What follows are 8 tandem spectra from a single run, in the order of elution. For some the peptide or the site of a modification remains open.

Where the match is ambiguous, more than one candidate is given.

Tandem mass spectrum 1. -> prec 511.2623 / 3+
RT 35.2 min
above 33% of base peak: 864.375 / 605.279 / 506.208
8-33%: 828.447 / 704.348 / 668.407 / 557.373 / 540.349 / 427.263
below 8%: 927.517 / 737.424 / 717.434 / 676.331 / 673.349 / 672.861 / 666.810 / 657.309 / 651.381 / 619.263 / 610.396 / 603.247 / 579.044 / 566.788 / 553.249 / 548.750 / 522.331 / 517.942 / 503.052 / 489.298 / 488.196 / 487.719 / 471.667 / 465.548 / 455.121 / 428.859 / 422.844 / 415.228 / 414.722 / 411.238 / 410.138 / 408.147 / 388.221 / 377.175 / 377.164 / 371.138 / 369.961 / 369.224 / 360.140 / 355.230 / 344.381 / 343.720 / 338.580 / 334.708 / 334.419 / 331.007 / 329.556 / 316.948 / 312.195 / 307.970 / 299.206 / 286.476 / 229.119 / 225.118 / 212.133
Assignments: 377.164 = y3; 506.208 = y4; 605.279 = y5; 704.348 = y6; 864.375 = y7; 299.206 = b2; 427.263 = b3; 540.349 = b4; 668.407 = b5; 334.708 = b5(2+); 828.447 = b6; 414.722 = b6(2+); 927.517 = b7; 360.140 = y3-17; 488.196 = y4-18; 487.719 = y8-18(2+); 522.331 = b4-18; 651.381 = b5-17; 229.119 = int(VE); 355.230 = int(LQI)
Putative peptide: [Carbamidomethyl]-KLQIQC[Carbamidomethyl]VVEDDK (60%)
Precursor neutral mass: 1530.765 Da

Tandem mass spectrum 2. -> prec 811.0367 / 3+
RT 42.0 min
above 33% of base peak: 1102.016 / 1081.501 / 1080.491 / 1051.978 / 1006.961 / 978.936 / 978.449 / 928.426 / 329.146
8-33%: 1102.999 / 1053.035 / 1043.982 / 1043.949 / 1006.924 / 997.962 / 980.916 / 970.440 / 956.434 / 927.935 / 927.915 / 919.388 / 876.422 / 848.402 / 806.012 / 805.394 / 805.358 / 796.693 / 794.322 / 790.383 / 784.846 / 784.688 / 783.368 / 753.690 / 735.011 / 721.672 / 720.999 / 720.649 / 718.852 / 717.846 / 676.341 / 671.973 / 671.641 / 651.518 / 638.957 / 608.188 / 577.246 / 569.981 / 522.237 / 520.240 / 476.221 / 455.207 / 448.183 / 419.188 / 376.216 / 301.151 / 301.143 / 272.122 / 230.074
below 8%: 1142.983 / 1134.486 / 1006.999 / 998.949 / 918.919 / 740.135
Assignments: 376.216 = y3; 676.341 = y5; 790.383 = y6; 717.846 = y11(2+); 783.368 = y12(2+); 876.422 = y14(2+); 956.434 = y15(2+); 1006.961 = y16(2+); 1080.491 = y17(2+); 753.690 = y18(3+); 272.122 = b3; 419.188 = b4; 520.240 = b5; 1134.486 = b10; 1142.983 = b19(2+); 997.962 = y16-18(2+); 805.358 = precursor-17(3+); 448.183 = int(TC[Carbamidomethyl]SV); 455.207 = int(SVMH)
Putative peptide: GDVFTC[Carbamidomethyl]SVMHEALH[Carbamidomethyl]NHYTQK (30%); GDVFTC[Carbamidomethyl]SVMH[Carbamidomethyl]EALHNHYTQK (30%); GDVFTC[Carbamidomethyl]SVMHE[Carbamidomethyl]ALHNHYTQK (10%)
The peaks do not settle the modification site.
Precursor neutral mass: 2430.088 Da

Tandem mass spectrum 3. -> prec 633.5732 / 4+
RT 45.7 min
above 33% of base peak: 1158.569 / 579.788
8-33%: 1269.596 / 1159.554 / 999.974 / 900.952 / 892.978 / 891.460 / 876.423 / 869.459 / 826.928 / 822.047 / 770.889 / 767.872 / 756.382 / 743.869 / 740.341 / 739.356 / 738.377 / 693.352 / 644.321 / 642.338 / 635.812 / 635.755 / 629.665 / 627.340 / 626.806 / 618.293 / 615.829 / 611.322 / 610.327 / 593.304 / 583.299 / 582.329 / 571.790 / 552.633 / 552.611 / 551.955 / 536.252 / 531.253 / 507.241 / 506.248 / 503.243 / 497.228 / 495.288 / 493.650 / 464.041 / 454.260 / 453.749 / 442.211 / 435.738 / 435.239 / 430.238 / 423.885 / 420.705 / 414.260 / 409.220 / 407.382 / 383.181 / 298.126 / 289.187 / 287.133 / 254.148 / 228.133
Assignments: 531.253 = y13(3+); 228.133 = b2; 627.340 = b6; 756.382 = b7; 869.459 = b8; 497.228 = b5-17; 738.377 = b7-18; 739.356 = b7-17
Putative peptide: LNATNIELATVQPGQNFH[Carbamidomethyl]MFTK (15%); LNATNIELATVQPGQNFHM[Carbamidomethyl]FTK (15%)
The peaks do not settle the modification site.
Precursor neutral mass: 2530.264 Da

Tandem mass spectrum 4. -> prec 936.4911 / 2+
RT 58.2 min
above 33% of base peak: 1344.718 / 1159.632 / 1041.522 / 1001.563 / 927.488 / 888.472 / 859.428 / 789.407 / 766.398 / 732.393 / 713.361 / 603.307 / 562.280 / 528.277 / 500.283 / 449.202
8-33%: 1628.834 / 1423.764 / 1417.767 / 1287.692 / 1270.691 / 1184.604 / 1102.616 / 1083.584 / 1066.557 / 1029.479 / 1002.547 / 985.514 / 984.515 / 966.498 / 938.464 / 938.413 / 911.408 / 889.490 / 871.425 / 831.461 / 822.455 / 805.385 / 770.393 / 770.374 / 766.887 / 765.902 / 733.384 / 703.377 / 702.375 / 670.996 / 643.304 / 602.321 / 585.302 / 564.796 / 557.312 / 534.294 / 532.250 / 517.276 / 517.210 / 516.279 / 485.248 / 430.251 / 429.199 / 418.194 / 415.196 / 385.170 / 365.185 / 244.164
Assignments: 1041.522 = y10; 1423.764 = y14; 449.202 = b3; 562.280 = b4; 732.393 = b6; 831.461 = b7; 703.377 = y14-18(2+); 534.294 = a4; 927.488 = precursor-18(2+)
Putative peptide: [Carbamidomethyl]-LYDILGVPPGASENELK (40%)
Precursor neutral mass: 1870.968 Da

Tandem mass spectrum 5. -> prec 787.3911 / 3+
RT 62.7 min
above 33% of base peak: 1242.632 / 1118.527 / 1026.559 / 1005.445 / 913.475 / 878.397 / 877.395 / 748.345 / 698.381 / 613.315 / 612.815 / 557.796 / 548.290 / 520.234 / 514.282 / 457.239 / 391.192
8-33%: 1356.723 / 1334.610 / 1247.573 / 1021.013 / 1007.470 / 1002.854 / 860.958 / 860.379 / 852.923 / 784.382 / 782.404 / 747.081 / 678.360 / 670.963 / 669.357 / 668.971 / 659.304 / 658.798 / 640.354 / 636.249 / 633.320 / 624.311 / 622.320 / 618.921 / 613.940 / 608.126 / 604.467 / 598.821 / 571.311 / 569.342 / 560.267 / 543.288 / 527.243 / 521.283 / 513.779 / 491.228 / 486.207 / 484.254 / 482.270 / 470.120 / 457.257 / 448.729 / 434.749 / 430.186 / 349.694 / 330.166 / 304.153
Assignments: 391.192 = y3; 520.234 = y4; 633.320 = y5; 748.345 = y6; 877.395 = y7; 1005.445 = y8; 1118.527 = y9; 1247.573 = y10; 1334.610 = y11; 569.342 = b4; 698.381 = b5; 349.694 = b5(2+); 913.475 = b7; 457.239 = b7(2+); 1026.559 = b8; 513.779 = b8(2+); 1242.632 = b10; 678.360 = b11(2+); 430.186 = y7-18(2+); 658.798 = y11-18(2+); 448.729 = b7-17(2+); 548.290 = b9-18(2+); 612.815 = b10-18(2+); 669.357 = b11-18(2+); 330.166 = int(LES); 613.315 = b10-18(2+) 13C; 659.304 = y11-18(2+) 13C; 878.397 = y7 13C
Putative peptide: [Carbamidomethyl]-IRELESQISELQEDLESER (70%)
Precursor neutral mass: 2359.151 Da

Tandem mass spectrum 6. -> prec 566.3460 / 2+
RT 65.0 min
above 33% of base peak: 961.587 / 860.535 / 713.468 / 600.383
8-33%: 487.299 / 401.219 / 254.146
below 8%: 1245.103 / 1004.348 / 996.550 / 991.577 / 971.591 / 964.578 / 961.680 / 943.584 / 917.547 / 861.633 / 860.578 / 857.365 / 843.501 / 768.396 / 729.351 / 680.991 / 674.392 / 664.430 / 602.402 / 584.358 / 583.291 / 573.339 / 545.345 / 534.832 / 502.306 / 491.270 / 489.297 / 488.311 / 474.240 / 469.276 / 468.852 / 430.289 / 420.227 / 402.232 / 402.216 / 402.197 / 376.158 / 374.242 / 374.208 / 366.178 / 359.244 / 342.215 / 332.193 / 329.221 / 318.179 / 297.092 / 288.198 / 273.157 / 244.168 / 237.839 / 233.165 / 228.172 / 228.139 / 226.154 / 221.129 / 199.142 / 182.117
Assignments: 359.244 = y3; 487.299 = y4; 600.383 = y5; 713.468 = y6; 860.535 = y7; 961.587 = y8; 342.215 = y3-17; 401.219 = b3-18; 244.168 = a2; 374.242 = int(FLL); 502.306 = int(FLLQ)
Putative peptide: [Carbamidomethyl]-ITFLLQAIR (85%)
Chemical formula: C53H90N14O13
Intensity explained: 61%
Backbone bonds with an ion: 6 of 8
Precursor neutral mass: 1130.677 Da

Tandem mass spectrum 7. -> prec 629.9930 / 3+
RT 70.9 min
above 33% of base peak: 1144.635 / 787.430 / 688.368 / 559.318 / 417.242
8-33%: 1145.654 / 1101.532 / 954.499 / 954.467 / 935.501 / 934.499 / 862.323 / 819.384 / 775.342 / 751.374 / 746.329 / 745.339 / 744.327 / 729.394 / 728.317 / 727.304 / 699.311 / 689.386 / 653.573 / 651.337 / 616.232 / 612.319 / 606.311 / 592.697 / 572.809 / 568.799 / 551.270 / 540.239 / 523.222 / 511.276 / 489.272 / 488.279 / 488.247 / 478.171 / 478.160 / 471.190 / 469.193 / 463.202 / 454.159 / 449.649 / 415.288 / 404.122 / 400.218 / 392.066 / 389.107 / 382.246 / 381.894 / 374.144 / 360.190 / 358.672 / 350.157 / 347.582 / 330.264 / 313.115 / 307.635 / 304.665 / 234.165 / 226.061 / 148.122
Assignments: no assignments
Putative peptide: no confident match
Precursor neutral mass: 1886.957 Da

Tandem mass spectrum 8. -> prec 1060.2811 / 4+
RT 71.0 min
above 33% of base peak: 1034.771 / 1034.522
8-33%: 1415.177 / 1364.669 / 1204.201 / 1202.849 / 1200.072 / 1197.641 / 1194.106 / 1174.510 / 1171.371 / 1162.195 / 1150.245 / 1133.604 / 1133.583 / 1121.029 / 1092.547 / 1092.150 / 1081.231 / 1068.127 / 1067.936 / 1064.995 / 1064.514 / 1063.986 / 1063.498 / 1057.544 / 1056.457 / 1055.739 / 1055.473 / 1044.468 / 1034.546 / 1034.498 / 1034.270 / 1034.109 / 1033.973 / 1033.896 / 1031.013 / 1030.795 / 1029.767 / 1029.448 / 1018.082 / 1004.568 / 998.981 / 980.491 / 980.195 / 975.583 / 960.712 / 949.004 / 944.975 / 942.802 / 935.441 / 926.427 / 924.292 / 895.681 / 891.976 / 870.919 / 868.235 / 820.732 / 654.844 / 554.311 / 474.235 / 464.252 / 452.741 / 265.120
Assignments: 870.919 = y15(2+); 998.981 = y17(2+); 1063.498 = y18(2+); 1364.669 = y23(2+); 926.427 = y16-17(2+)
Putative peptide: [Carbamidomethyl]-QGLLDMLQALC[Carbamidomethyl]IPTFQLLEQQNGLQNHPDTVDDLFR (35%)
Precursor neutral mass: 4237.095 Da

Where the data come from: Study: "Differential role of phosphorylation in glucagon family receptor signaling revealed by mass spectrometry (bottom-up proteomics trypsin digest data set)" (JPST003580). Derived from Homo sapiens. Recorded for this sample: strain: FreeStyle 293-F; material: cells; treatment: vehicle (DMSO); time: 10 min. Proteolytic enzyme: trypsin.